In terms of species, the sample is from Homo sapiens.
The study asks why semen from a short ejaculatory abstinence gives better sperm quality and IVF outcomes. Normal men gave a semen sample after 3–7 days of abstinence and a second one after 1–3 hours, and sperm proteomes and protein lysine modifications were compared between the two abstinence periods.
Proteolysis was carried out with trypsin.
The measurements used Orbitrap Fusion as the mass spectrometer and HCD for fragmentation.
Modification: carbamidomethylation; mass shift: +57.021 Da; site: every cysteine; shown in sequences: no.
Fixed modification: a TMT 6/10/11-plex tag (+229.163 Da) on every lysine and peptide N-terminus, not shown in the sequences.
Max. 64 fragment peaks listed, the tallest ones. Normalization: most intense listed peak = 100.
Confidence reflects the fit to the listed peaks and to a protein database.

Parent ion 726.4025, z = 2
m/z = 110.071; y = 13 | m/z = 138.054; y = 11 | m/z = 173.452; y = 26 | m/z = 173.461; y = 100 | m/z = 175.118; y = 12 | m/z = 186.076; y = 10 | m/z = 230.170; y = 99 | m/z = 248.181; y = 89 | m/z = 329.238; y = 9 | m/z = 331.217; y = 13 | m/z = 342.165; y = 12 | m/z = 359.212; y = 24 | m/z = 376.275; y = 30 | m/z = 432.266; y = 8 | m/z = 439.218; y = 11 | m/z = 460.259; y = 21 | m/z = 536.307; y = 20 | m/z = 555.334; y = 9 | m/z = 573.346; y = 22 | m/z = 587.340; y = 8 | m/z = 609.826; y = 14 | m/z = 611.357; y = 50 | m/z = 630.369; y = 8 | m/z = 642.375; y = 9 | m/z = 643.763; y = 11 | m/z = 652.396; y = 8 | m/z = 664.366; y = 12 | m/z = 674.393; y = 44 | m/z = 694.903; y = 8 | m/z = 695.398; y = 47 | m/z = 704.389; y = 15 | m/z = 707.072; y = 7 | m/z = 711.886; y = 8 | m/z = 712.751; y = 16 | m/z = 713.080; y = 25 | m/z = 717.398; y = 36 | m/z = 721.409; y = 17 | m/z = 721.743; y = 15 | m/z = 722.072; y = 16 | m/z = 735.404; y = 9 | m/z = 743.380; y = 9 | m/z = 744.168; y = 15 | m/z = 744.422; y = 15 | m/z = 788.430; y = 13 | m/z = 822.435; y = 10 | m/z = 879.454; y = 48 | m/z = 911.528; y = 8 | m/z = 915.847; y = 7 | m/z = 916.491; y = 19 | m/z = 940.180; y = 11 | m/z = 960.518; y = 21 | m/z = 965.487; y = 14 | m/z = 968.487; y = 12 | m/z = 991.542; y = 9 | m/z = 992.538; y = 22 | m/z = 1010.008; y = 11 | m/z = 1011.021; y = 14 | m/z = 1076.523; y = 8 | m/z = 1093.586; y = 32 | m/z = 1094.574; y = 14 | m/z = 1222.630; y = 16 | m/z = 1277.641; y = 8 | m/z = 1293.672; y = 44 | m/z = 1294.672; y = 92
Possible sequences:
  ETIGSAQCK, 99%
PTMs: only the fixed ones
Monoisotopic mass: 1450.7856 Da
Precursor error: +3.4 ppm
Matched intensity: 33%
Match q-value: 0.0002
Protein match: Pericentriolar material 1 protein (PCM1, Q15154)
Organism: Homo sapiens
Precursor neutral mass: 1450.790 Da
Peaks accounted for:
y1	376.275
y2	536.307
y3	664.366
y4	735.404
y5	822.435
y6	879.454
y7	992.538
y8	1093.586
b1	359.212
b2	460.259
b3	573.346
b4	630.369
b5	717.398
b6	788.430
b7	916.491
b8	1076.523
b3-H2O	555.334
a1	331.217
a2	432.266
tag ion	230.170